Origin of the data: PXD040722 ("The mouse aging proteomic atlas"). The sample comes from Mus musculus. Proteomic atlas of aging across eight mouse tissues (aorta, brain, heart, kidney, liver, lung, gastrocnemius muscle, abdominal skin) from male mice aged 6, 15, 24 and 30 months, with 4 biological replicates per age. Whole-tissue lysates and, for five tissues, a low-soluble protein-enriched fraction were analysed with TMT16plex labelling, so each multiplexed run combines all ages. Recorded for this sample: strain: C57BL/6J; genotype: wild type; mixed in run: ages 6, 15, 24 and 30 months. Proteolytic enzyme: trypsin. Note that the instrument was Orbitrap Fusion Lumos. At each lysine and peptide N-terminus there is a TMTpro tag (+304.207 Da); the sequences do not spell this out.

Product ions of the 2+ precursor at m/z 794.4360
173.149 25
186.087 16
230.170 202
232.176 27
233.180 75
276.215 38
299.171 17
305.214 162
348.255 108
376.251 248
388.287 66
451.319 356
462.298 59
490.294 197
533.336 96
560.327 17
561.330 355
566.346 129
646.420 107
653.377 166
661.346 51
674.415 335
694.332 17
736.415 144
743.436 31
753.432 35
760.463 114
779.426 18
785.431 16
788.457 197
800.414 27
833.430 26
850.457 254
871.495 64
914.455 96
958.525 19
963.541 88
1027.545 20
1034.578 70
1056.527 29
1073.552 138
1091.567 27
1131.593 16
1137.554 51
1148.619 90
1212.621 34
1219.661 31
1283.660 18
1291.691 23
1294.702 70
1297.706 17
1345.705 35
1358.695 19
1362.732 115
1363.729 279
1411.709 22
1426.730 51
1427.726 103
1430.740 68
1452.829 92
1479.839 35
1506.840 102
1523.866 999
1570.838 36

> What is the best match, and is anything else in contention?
{"ANAINM(ox)SDK": 0.99}

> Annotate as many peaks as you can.
299.171 [internal NAI], 305.214 [intact tag], 348.255 [a(1)], 376.251 [b(1)], 451.319 [y(1)], 462.298 [a(2)], 490.294 [b(2)], 533.336 [a(3)], 561.330 [b(3)], 566.346 [y(2)], 646.420 [a(4)], 653.377 [y(3)], 674.415 [b(4)], 736.415 [y(4)-CH4SO], 760.463 [a(5)], 785.431 [precursor-H2O²⁺], 788.457 [b(5)], 800.414 [y(4)], 850.457 [y(5)-CH4SO], 871.495 [b(6)-CH4SO], 914.455 [y(5)], 958.525 [b(7)-CH4SO], 963.541 [y(6)-CH4SO], 1027.545 [y(6)], 1034.578 [y(7)-CH4SO], 1073.552 [b(8)-CH4SO], 1137.554 [b(8)], 1148.619 [y(8)-CH4SO], 1212.621 [y(8)]

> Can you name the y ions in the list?
y1, y2, y3, y4, y5, y6 and y8.

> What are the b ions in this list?
b1, b2, b3, b4, b5 and b8.

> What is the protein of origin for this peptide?
Nebulin (Neb, A0A571BF58), residues 2013 to 2021.

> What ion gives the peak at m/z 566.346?
m/z 566.346 is labelled y(2), which refers to the last 2 residues (DK), charge 1+.